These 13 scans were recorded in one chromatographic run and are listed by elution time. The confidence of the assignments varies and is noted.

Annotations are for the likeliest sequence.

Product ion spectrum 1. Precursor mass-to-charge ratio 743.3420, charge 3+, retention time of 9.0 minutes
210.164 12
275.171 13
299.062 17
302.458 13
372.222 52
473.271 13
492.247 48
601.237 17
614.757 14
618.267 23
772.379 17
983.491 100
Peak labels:
- y2 +QK, 275.171
- y3 +P, 372.222
- y4 +T, 473.271
- y9, 983.491
- y9²⁺, 492.247
- b5, 618.267
- b5-NH3, 601.237
- b12-NH3²⁺, 614.757
Best hit: C(+57.02)TNKNPSGNANSPNNANTPQK
Confidence in the match: 0.90
Monoisotopic mass: 2227.0036 Da
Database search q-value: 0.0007
Neutral mass: 2227.004 Da

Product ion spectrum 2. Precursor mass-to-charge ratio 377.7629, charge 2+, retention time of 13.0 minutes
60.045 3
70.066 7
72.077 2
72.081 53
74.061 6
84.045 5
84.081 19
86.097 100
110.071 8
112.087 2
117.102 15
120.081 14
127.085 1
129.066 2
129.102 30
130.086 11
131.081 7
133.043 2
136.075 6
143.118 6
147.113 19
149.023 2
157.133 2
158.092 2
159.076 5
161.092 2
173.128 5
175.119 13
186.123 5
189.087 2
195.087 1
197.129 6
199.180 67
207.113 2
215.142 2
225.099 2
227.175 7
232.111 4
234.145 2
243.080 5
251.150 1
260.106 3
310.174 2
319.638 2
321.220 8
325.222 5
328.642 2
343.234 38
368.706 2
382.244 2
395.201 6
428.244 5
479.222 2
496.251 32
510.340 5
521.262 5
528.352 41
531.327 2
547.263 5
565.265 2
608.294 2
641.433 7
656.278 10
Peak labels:
- y1 +K, 147.113
- y3 +PV, 343.234
- y5 +GK, 528.352
- y6 +I, 641.433
- y6²⁺, 321.220
- b2 +LI, 227.175
- y1-H2O, 129.102
- y1-NH3, 130.086
- y3-H2O, 325.222
- a2, 199.180
- GK internal, 186.123
- PV internal, 197.129
- GKPV internal, 382.244
- imm. P, 70.066
- imm. V, 72.081
- imm. K-NH3, 84.081
- imm. L/I, 86.097
Best hit: LIGKPVK
Confidence in the match: 0.75
Next best: other (prob. 0.25)
Neutral mass: 753.511 Da

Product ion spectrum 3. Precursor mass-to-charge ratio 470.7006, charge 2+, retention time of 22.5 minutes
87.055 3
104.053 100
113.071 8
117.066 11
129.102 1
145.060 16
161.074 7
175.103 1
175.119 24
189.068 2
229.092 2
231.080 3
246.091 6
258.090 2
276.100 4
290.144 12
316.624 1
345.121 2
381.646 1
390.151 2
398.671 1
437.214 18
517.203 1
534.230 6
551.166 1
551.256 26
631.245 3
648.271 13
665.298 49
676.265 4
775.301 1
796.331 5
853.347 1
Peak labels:
- y1 +R, 175.119
- y2 +D, 290.144
- y3 +F, 437.214
- y4 +N, 551.256
- y5 +N, 665.298
- y6 +M, 796.331
- y6²⁺, 398.671
- b2 +SG, 145.060
- b3 +M, 276.100
- y4-NH3, 534.230
- y5-NH3, 648.271
- b3-H2O, 258.090
- a2, 117.066
- GM-CO internal, 161.074
- GM internal, 189.068
- NN internal, 229.092
- MN internal, 246.091
- imm. N, 87.055
- imm. M, 104.053
Best hit: SGMNNFDR
Confidence in the match: 0.99
Monoisotopic mass: 939.3869 Da
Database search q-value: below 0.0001
Neutral mass: 939.387 Da

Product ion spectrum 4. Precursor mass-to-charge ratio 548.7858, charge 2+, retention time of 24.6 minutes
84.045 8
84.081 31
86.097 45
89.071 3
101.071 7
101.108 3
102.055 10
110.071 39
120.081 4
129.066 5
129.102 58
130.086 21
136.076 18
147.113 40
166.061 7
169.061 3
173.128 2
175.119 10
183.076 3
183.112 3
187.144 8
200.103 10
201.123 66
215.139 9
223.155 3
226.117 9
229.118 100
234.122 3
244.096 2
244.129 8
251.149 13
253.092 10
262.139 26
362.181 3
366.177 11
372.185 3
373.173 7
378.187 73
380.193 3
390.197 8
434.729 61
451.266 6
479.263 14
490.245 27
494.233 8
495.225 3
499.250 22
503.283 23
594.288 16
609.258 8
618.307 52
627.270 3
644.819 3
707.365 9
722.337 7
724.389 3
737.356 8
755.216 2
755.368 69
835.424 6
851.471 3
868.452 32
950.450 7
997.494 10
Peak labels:
- y1 +K, 147.113
- y2 +D, 262.139
- y3 +Q, 390.197
- y4 +L, 503.283
- y5 +D, 618.307
- y6 +H, 755.368
- y6²⁺, 378.187
- y7 +I, 868.452
- y7²⁺, 434.729
- y8 +E, 997.494
- y8²⁺, 499.250
- b2 +VE, 229.118
- b4 +IH, 479.263
- b5 +D, 594.288
- b6 +L, 707.365
- b7 +Q, 835.424
- b8 +D, 950.450
- y1-H2O, 129.102
- y1-NH3, 130.086
- y2-H2O, 244.129
- y3-H2O, 372.185
- y3-NH3, 373.173
- y6-H2O, 737.356
- y8-H2O²⁺, 490.245
- a2, 201.123
- a4, 451.266
- IH-CO internal, 223.155
- IH internal, 251.149
- HD internal, 253.092
- EIH-H2O internal, 362.181
- IHD internal, 366.177
- EIH internal, 380.193
- HDLQ internal, 494.233
- imm. E-H2O, 84.045
- imm. K-NH3, 84.081
- imm. L/I, 86.097
- imm. Q, 101.071
- imm. K, 101.108
- imm. E, 102.055
- imm. H, 110.071
Best hit: VEIHDLQDK
Confidence in the match: 0.99
Monoisotopic mass: 1095.5560 Da
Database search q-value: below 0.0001
Neutral mass: 1095.557 Da

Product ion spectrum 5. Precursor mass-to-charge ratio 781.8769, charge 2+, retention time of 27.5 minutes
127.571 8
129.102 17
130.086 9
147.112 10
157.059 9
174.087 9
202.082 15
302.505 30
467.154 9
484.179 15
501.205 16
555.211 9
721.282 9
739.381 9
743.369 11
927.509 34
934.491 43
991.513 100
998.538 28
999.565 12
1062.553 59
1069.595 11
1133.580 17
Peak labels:
- y1 +K, 147.112
- y8, 934.491
- y9 +G, 991.513
- y10 +A, 1062.553
- y11 +A, 1133.580
- b2 +NS, 202.082
- b5 +NNA, 501.205
- y1-H2O, 129.102
- y1-NH3, 130.086
- y9-CH4SO, 927.509
- y11-CH4SO, 1069.595
- b5-NH3, 484.179
- b6-NH3, 555.211
- a2, 174.087
Best hit: NSNNAAGPTM(+15.99)TEIVK
Confidence in the match: 0.90
Monoisotopic mass: 1561.7406 Da
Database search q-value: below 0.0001
Neutral mass: 1561.739 Da

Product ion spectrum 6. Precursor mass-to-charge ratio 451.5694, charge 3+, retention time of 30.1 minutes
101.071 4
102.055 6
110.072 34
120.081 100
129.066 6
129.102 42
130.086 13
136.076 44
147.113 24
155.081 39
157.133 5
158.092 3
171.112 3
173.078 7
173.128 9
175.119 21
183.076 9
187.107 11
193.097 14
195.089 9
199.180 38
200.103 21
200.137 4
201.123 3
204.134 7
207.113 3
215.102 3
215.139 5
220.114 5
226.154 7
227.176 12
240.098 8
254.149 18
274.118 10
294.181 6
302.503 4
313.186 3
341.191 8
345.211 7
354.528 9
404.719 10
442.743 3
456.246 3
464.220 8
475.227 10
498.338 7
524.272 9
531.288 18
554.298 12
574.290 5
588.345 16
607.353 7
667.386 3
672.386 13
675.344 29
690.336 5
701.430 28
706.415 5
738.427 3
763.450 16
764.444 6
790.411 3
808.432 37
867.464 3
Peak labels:
- y1 +K, 147.113
- y3 +PT, 345.211
- y7, 808.432
- y7²⁺, 404.719
- y10²⁺ +PGV, 531.288
- y10³⁺, 354.528
- y1-H2O, 129.102
- y1-NH3, 130.086
- y4-NH3, 456.246
- y7-H2O, 790.411
- b3-H2O, 274.118
- PGV internal, 254.149
- imm. Q, 101.071
- imm. H, 110.072
- imm. F, 120.081
Best hit: GSFPGVPTHQPTK
Confidence in the match: 0.90
Monoisotopic mass: 1351.6884 Da
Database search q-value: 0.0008
Neutral mass: 1351.686 Da
Likely interfering peptide: IIEQEALNVHGK (3+), giving y2 204.134, b2 227.176, y3 341.191, y6 667.386, y7 738.427, y8 867.464

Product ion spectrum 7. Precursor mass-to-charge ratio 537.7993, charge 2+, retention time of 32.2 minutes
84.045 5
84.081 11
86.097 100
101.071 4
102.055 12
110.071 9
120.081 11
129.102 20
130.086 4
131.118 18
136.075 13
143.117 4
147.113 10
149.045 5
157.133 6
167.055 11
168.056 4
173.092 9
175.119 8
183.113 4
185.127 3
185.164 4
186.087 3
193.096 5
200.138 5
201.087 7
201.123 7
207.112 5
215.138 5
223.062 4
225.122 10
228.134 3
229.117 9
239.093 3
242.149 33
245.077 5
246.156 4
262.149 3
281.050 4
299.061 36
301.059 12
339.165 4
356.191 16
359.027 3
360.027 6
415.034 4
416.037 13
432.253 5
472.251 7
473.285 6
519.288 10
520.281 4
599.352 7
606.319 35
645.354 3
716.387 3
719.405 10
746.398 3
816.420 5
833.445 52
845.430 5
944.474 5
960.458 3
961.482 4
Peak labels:
- y1 +R, 175.119
- y2 +S, 262.149
- y4 +GL, 432.253
- y5 +S, 519.288
- y6 +S, 606.319
- y7 +I, 719.405
- y8 +N, 833.445
- b2 +IQ, 242.149
- b3 +N, 356.191
- y8-NH3, 816.420
- y9-NH3, 944.474
- y9-H2O²⁺, 472.251
- b2-NH3, 225.122
- b3-NH3, 339.165
- IS-H2O internal, 183.113
- NI-CO internal, 200.138
- IS internal, 201.123
- NI internal, 228.134
- imm. Q-NH3, 84.045
- imm. L/I, 86.097
- imm. Q, 101.071
Best hit: IQNISSGLSR
Confidence in the match: 0.99
Monoisotopic mass: 1073.5829 Da
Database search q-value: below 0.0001
Neutral mass: 1073.584 Da
Likely interfering peptide: LDEAEANALK (2+), giving y1 147.113, b2 229.117, y6 645.354, y7 716.387, y8 845.430, y9 960.458

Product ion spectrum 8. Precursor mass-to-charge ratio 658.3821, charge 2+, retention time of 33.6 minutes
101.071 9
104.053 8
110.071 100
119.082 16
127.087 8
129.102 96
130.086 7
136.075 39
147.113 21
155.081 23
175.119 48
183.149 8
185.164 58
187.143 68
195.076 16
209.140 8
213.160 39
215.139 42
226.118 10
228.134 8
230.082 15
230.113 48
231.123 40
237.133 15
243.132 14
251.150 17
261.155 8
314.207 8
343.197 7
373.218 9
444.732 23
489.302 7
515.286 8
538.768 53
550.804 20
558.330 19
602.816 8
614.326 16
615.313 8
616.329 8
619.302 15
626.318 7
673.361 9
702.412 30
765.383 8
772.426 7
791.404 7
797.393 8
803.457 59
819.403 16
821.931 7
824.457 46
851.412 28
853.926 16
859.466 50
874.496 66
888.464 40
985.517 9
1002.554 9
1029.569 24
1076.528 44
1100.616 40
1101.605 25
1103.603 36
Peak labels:
- y1 +K, 147.113
- y5, 489.302
- y8 +GGV, 702.412
- y9 +T, 803.457
- y10 +A, 874.496
- y11 +Q, 1002.554
- y12 +T, 1103.603
- b2 +LV, 213.160
- b3 +T, 314.207
- y1-H2O, 129.102
- y1-NH3, 130.086
- y8-NH3²⁺, 343.197
- a2, 185.164
- ATG internal, 230.113
- imm. Q, 101.071
Best hit: LVTQATGGVVATAK
Confidence in the match: 0.99
Monoisotopic mass: 1314.7507 Da
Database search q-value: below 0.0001
Neutral mass: 1314.750 Da

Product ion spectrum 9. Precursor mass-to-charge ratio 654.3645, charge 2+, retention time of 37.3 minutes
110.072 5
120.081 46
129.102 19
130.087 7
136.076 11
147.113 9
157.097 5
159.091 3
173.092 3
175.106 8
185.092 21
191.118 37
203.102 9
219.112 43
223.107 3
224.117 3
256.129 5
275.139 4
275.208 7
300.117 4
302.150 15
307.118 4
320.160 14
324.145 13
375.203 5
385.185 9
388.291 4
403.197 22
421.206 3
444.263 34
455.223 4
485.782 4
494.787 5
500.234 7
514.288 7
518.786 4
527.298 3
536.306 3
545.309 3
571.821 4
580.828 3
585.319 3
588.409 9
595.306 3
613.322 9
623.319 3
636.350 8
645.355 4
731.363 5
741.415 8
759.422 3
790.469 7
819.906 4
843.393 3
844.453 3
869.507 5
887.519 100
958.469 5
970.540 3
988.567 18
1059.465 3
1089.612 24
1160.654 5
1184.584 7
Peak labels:
- y1 +K, 147.113
- y2 +K, 275.208
- y3 +L, 388.291
- y5 +SL, 588.409
- y7 +SD, 790.469
- y8 +P, 887.519
- y8²⁺, 444.263
- y9 +T, 988.567
- y9²⁺, 494.787
- y10 +T, 1089.612
- y10²⁺, 545.309
- y11 +A, 1160.654
- y11²⁺, 580.828
- b2 +FA, 219.112
- b3 +T, 320.160
- b4 +T, 421.206
- y1-H2O, 129.102
- y1-NH3, 130.087
- y8-H2O, 869.507
- y9-H2O²⁺, 485.782
- y10-H2O²⁺, 536.306
- y11-H2O²⁺, 571.821
- b3-H2O, 302.150
- b4-H2O, 403.197
- a2, 191.118
- prec-H2O²⁺, 645.355
- PS-CO internal, 157.097
- AT internal, 173.092
- TT-CO internal, 175.106
- PS internal, 185.092
- TT internal, 203.102
- PSD internal, 300.117
- PSDSL internal, 500.234
- PSDSLL internal, 613.322
- imm. F, 120.081
Best hit: FATTPSDSLLKK
Confidence in the match: 0.99
Monoisotopic mass: 1306.7133 Da
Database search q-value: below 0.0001
Neutral mass: 1306.714 Da

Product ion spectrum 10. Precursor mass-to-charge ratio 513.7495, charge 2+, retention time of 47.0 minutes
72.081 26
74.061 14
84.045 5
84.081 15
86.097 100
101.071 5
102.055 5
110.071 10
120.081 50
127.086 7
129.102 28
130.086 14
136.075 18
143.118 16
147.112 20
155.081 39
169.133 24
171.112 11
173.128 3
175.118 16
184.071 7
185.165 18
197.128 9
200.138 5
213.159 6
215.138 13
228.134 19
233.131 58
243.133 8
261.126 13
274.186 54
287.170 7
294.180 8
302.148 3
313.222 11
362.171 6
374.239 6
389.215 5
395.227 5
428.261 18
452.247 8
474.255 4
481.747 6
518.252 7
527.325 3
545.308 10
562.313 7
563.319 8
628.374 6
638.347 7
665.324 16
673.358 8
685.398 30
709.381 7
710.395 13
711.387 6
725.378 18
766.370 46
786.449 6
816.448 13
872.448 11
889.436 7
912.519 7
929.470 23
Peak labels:
- y1 +R, 175.118
- y2 +V, 274.186
- y3 +D, 389.215
- y4 +E, 518.252
- y5 +F, 665.324
- y6 +T, 766.370
- b2 +M(+15.99)I, 261.126
- b3 +T, 362.171
- b2-CH4SO, 197.128
- a2, 233.131
- prec-CH4SO²⁺, 481.747
- IT internal, 215.138
- imm. V, 72.081
- imm. T, 74.061
- imm. E-H2O, 84.045
- imm. L/I, 86.097
- imm. E, 102.055
- imm. F, 120.081
Best hit: M(+15.99)ITFEDVR
Confidence in the match: 0.99
Monoisotopic mass: 1025.4852 Da
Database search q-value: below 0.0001
Neutral mass: 1025.484 Da
Likely interfering peptide: PGFSSVGTFK (2+), giving y1 147.112, b2 155.081, y2 294.180, b3 302.148, y3 395.227, y4 452.247, y6 638.347, y7 725.378, y8 872.448, y9 929.470

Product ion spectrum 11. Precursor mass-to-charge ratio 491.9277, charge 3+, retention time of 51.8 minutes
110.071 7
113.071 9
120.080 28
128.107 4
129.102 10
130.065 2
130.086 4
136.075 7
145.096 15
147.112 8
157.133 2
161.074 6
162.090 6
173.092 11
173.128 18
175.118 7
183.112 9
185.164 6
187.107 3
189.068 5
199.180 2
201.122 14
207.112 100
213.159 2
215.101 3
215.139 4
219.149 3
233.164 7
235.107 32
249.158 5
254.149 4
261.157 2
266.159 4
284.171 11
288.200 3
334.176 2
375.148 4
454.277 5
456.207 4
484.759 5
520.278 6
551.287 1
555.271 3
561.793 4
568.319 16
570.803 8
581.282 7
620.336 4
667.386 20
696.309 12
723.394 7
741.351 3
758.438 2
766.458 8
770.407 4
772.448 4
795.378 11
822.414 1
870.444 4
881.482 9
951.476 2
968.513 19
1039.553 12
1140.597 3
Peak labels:
- y1 +K, 147.112
- y2 +H, 284.171
- y4 +GI, 454.277
- y5 +N, 568.319
- y6 +V, 667.386
- y7 +V, 766.458
- y8 +D, 881.482
- y9 +S, 968.513
- y9²⁺, 484.759
- y10 +A, 1039.553
- y10²⁺, 520.278
- y11 +T, 1140.597
- y11²⁺, 570.803
- y12²⁺ +V, 620.336
- b2 +SF, 235.107
- b3 +V, 334.176
- y1-H2O, 129.102
- y1-NH3, 130.086
- y2-H2O, 266.159
- y5-NH3, 551.287
- y11-H2O²⁺, 561.793
- a2, 207.112
- TA-CO internal, 145.096
- TA internal, 173.092
- VT-CO internal, 173.128
- VT-H2O internal, 183.112
- DV-CO internal, 187.107
- VT internal, 201.122
- DV internal, 215.101
- TASD internal, 375.148
- imm. H, 110.071
- imm. F, 120.080
Best hit: SFVTASDVVNGIHK
Confidence in the match: 0.99
Monoisotopic mass: 1472.7623 Da
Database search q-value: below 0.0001
Neutral mass: 1472.761 Da

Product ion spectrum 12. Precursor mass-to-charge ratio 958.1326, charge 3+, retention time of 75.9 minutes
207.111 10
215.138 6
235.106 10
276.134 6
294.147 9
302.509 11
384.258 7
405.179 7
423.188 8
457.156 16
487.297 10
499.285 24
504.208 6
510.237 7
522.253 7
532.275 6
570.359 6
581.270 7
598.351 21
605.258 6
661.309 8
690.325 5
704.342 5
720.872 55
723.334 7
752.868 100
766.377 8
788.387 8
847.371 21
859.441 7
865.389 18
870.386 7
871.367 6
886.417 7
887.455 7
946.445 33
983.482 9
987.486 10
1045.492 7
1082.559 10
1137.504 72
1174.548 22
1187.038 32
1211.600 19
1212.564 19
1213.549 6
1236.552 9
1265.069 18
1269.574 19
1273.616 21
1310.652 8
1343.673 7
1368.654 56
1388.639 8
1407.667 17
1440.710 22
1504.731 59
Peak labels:
- y2 +M(+15.99)K, 294.147
- y3 +E, 423.188
- y4 +V, 522.253
- y12, 1407.667
- y12²⁺, 704.342
- y13 +P, 1504.731
- y13²⁺, 752.868
- b2 +YA, 235.106
- b5 +FGA, 510.237
- b6 +A, 581.270
- b8 +GK, 766.377
- b12, 1269.574
- b13 +V, 1368.654
- y2-H2O, 276.134
- y3-H2O, 405.179
- y12-CH4SO, 1343.673
- y13-CH4SO²⁺, 720.872
- y18-NH3²⁺, 1045.492
- a2, 207.111
- PEYN internal, 504.208
Best hit: YAFGAAGKPEYNVPPNADVEFIVEM(+15.99)K
Confidence in the match: 0.90
Monoisotopic mass: 2871.3789 Da
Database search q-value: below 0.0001
Neutral mass: 2871.376 Da

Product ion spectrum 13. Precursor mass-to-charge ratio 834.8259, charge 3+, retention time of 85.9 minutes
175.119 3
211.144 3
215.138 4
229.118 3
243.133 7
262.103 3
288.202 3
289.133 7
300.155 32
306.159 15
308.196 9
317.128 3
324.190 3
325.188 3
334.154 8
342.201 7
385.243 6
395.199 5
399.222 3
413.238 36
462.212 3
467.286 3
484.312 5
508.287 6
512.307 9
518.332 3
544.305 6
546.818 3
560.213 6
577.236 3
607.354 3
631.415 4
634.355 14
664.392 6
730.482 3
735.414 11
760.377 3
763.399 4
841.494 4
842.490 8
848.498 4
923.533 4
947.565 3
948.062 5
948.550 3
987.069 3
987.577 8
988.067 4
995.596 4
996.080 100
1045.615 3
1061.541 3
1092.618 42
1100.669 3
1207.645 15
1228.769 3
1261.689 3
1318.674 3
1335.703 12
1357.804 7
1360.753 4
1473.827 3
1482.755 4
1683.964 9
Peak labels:
- y5, 634.355
- y6 +E, 763.399
- y11, 1360.753
- y12 +I, 1473.827
- y14 +PI, 1683.964
- y14²⁺, 842.490
- y17²⁺ +PPL, 996.080
- y18²⁺ +V, 1045.615
- b3 +AVE, 300.155
- b4 +L, 413.238
- b5 +V, 512.307
- y17-H2O²⁺, 987.069
- a4, 385.243
- a5, 484.312
- PL internal, 211.144
- EL-CO internal, 215.138
- VE internal, 229.118
- EL internal, 243.133
- PPL internal, 308.196
- VEL-H2O internal, 324.190
- PNI internal, 325.188
- VEL internal, 342.201
- PPLPI internal, 518.332
- PPLPII internal, 631.415
Best hit: AVELVPPLPIIVQELKEPNIYK
Confidence in the match: 0.90
Monoisotopic mass: 2501.4509 Da
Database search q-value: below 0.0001
Neutral mass: 2501.456 Da

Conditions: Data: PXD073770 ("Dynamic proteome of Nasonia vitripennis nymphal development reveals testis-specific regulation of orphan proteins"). The sample was sourced from Nasonia vitripennis. The protease used was trypsin. Spectra were acquired on Q Exactive HF.